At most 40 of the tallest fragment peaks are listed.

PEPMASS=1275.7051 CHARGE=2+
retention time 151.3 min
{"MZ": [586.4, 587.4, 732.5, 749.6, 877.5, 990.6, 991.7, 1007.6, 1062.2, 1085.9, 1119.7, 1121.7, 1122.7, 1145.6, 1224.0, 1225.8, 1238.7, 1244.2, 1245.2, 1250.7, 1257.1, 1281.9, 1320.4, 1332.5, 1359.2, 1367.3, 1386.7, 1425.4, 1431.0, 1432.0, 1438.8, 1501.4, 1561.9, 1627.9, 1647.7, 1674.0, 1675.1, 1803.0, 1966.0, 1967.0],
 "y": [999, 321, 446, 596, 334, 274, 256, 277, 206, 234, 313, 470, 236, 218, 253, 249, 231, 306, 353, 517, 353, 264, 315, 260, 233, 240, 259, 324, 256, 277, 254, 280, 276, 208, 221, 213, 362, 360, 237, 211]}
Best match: (tmt)-LLEFFQNYFEIQYPLK(tmt)
Est. probability: 0.99
Molecular formula: C120[13C]8H186N22[15N]2O30
Monoisotopic mass: 2549.3976 Da
Error: -0.8 ppm
Intensity explained: 39%
Cleavages seen: 8 of 15
Organism: Homo sapiens
Order not fixed by the main ion series: L1-E3, F5-Q6, Y8-F9, E10-I11, P14-K16
Peak identities: {"586.4": "y3", "749.6": "y4", "1121.7": "b7", "732.5": "b4", "877.5": "y5", "587.4": "y3 M+1", "1119.7": "y7", "1007.6": "b6", "990.6": "y6 or b6-NH3", "1966.0": "y13", "1122.7": "b7 M+1", "1674.0": "b11", "1967.0": "y13 M+1"}

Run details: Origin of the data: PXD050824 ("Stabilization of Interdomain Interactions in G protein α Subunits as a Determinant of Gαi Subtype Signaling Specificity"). The material is from Homo sapiens. Proteolytic enzyme: trypsin. Acquisition details: instrument Orbitrap Fusion, fragmentation CID. MS2 resolution: low (0.5 m/z tolerance).